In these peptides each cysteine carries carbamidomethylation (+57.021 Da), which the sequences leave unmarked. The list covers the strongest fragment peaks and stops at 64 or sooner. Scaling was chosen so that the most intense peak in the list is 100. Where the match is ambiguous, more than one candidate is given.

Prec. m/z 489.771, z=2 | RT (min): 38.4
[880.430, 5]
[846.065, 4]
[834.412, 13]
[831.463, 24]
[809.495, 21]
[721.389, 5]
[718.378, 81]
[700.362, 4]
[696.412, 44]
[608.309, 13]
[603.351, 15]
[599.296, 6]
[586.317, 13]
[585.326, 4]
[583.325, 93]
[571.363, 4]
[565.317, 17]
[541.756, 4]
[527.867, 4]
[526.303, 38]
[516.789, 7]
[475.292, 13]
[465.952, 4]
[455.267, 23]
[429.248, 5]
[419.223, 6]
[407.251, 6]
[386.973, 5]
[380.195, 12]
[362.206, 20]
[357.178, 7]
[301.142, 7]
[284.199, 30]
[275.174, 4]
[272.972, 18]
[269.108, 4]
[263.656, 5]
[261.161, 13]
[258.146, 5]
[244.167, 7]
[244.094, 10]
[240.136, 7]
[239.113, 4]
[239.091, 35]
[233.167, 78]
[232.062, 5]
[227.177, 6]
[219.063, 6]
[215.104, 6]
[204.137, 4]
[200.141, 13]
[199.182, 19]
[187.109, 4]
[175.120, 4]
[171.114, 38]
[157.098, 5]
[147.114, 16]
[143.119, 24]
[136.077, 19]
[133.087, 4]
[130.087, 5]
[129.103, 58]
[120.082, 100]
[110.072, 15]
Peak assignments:
* 147.114 = y1
* 275.174 = y2
* 362.206 = y3
* 475.292 = y4
* 603.351 = y5
* 718.378 = y6
* 831.463 = y7
* 261.161 = b2
* 129.103 = y1-H2O
* 130.087 = y1-NH3
* 258.146 = y2-NH3
* 700.362 = y6-H2O
* 233.167 = a2
* 357.178 = LDQ internal
* 120.082 = imm F
Proposed peptide: FLDQLSQK
Reliability: high
Other candidates: -
Protein's organism: Homo sapiens | Precursor neutral mass: 977.527 Da | Order not fixed by the main ion series: none

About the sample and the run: The sample was taken from Homo sapiens. The digesting enzyme was trypsin. Fragmentation type: HCD.